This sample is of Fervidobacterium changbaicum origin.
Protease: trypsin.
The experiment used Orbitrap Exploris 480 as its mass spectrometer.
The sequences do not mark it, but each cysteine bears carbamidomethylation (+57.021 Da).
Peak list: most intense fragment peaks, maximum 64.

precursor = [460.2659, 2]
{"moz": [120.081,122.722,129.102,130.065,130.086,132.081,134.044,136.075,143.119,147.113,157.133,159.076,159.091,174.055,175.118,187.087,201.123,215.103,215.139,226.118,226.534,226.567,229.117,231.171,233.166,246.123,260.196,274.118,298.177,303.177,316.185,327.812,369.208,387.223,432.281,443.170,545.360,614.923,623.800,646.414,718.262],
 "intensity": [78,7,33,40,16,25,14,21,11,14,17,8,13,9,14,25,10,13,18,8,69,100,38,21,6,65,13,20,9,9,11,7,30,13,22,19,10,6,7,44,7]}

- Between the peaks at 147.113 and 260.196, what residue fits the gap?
  The spacing comes out at 113.083. That corresponds to leucine or isoleucine (L/I), residue mass 113.084.

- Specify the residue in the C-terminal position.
  Lysine, K.

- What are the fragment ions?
  246.123 a2, 646.414 y6, 129.102 y1-H2O, 432.281 y4, 274.118 b2, 130.086 y1-NH3, 147.113 y1, 387.223 internal TITA, 159.091 immonium W, 260.196 y2, 316.185 internal TIT, 545.360 y5, 298.177 internal TIT-H2O

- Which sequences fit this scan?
  - SWTITAIK 0.99

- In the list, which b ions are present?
  b2.